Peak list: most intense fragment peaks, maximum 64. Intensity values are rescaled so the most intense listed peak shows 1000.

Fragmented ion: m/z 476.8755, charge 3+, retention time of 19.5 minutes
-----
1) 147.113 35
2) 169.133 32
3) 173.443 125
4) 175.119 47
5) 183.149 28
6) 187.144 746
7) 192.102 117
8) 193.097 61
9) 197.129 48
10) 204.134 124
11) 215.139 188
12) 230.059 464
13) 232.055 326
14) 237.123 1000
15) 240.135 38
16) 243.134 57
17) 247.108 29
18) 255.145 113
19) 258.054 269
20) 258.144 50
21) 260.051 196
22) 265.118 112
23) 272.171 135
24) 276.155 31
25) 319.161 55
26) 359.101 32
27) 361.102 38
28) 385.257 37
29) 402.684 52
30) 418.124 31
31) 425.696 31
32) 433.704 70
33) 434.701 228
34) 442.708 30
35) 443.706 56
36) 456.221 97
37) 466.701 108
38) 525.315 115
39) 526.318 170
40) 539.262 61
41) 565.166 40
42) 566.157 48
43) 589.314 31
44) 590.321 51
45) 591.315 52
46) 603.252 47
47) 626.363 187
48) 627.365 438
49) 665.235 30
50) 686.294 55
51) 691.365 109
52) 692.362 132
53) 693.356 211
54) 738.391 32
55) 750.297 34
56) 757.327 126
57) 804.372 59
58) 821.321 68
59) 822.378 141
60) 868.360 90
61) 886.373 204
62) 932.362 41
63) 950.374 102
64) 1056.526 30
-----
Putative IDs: {"TYTIEAM(+15.99)M(+15.99)HDGK": "99%"}
Elemental formula: C59H93N15O22S2 | Monoisotopic mass: 1427.6061 Da | Precursor error: -1.0 ppm | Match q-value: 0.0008 | From protein: Proline--tRNA ligase 2 (proS2, Q18CD7) | Measured neutral mass: 1427.605 Da | Stretches of unproven order: T1-Y2, T3-I4
Peak labels: 147.113 y(1), 204.134 y(2), 237.123 a(2), 247.108 b(2)-H2O, 265.118 b(2), 319.161 y(3), 456.221 y(4), 603.252 y(5), 686.294 y(6)-CH4SO, 750.297 y(6), 757.327 y(7)-CH4SO, 821.321 y(7), 886.373 y(8)-CH4SO, 932.362 y(8)-H2O, 950.374 y(8)

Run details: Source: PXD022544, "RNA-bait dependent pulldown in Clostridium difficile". Sample from Clostridioides difficile 630. Recorded for this sample: strain: 630; material: cell lysate; extract: RNA-bait pull-down eluate (streptavidin beads). Proteolytic enzyme: trypsin. The measurements used Orbitrap Fusion as the mass spectrometer and HCD for fragmentation.